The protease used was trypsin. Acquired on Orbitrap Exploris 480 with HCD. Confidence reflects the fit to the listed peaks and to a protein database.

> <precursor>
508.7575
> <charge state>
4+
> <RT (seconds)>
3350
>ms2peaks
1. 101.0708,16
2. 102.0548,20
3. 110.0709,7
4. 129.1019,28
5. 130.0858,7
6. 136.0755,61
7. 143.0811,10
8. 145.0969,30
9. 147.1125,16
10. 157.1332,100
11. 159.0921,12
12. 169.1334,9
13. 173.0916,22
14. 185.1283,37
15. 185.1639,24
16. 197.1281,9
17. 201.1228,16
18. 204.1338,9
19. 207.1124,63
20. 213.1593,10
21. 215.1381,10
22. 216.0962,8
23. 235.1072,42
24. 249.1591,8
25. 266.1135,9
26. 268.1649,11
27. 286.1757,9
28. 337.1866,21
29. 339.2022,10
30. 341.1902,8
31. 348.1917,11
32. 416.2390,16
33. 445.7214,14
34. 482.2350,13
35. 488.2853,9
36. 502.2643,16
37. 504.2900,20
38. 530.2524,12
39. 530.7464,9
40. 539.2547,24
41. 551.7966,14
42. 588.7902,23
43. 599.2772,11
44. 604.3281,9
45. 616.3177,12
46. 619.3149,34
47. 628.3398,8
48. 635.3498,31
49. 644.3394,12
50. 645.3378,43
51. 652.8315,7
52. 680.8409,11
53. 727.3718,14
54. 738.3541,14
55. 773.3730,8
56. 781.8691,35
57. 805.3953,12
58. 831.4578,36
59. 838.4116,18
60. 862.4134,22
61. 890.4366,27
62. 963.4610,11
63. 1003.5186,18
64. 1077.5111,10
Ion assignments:
* 157.1332 = a2
* 136.0755 = Y immonium
* 185.1283 = b2
* 781.8691 = y13^2
* 129.1019 = y1-18
* 890.4366 = y7
* 102.0548 = E immonium
* 1003.5186 = y8
* 838.4116 = y14^2
* 502.2643 = y8^2
* 147.1125 = y1
* 727.3718 = y6
* 738.3541 = y12^2
* 445.7214 = y7^2
* 551.7966 = y9^2
* 616.3177 = y10^2
* 680.8409 = y11^2
* 268.1649 = b3-18
* 599.2772 = y5
* 339.2022 = b4-18
* 204.1338 = y2
* 286.1757 = b3
* 341.1902 = y3
* 130.0858 = y1-17
* 110.0709 = H immonium
Best candidate: ALTALSDEEVIYKEEHGK 0.90
Formula: C89H142N22O32 | Calculated monoisotopic mass: 2031.0161 Da | Intensity explained: 43% | Measured neutral mass: 2031.001 Da | Stretches of unproven order: A1-L2